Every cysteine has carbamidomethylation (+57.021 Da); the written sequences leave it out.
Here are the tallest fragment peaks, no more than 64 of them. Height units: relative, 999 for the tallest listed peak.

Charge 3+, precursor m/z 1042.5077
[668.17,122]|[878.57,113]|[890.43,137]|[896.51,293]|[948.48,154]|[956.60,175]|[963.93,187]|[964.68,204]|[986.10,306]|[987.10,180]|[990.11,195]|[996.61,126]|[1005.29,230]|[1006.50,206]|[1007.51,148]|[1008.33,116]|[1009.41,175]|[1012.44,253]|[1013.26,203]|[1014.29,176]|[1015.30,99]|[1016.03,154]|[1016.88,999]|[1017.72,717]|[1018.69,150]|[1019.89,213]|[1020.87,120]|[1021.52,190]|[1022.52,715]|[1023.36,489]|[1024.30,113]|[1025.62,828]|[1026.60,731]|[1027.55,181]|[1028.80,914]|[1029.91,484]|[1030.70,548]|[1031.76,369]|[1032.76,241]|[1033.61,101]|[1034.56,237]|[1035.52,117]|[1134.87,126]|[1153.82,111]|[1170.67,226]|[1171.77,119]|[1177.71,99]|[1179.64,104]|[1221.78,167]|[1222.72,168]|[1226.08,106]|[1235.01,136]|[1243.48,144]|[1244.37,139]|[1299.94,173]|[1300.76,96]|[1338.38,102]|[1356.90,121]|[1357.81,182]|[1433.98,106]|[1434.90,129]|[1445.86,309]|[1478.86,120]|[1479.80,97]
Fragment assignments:
  890.43 y7+
  1221.78 y10+ +SED
  1243.48 y20++
  1299.94 y21++ +L
  1356.90 y22++ +N
  996.61 b16++
  1009.41 b8-NH3+
Peptide call: (carb)-QLENLEQQKYDDEDISEDIKFLLEK
Reliability: very low

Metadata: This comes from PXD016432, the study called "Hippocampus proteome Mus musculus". Sample: Mus musculus. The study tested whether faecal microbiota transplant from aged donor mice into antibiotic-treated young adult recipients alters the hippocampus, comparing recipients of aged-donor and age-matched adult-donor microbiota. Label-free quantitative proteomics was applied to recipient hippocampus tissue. Proteolysis was carried out with trypsin. MS instrument: Orbitrap Fusion ETD | fragmentation: CID. Low-resolution MS/MS; allow 0.5 m/z on fragment masses.